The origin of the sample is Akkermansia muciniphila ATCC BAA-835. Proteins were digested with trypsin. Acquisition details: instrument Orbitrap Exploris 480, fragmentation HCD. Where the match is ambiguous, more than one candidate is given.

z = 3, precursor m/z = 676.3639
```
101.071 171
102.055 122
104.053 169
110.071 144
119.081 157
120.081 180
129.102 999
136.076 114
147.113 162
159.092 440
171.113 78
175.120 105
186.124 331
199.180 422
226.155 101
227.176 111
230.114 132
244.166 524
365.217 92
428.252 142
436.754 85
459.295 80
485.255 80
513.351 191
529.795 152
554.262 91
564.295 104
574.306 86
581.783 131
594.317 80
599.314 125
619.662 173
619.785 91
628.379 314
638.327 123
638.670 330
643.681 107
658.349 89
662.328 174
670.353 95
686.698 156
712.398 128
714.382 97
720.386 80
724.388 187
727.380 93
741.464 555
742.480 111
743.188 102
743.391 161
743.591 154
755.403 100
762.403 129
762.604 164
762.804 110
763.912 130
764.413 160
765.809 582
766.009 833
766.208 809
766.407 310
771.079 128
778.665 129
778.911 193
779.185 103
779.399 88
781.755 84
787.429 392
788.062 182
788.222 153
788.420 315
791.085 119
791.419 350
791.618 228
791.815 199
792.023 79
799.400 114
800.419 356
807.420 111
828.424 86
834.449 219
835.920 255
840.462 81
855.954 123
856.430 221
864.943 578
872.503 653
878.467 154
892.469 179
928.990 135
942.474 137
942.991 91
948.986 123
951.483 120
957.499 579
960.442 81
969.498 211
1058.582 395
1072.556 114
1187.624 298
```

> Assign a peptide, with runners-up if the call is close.
IGKEGNLQEWMIDRIPK
Est. probability: 0.99

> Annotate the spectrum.
147.113,y1
244.166,y2
513.351,y4
628.379,y5
741.464,y6
872.503,y7
436.754,y7^2
1058.582,y8
529.795,y8^2
1187.624,y9
594.317,y9^2
658.349,y10^2
800.419,y13^2
864.943,y14^2
928.990,y15^2
619.662,y15^3
957.499,y16^2
638.670,y16^3
171.113,b2
428.252,b4
599.314,b6
712.398,b7
840.462,b8
969.498,b9
485.255,b9^2
835.920,b14^2
892.469,b15^2
129.102,y1-18
226.155,y2-18
791.419,y13-18^2
856.430,y14-17^2
948.986,y16-17^2
951.483,b9-18
670.353,parent-18^3
101.071,Q immonium
102.055,E immonium
104.053,M immonium
159.092,W immonium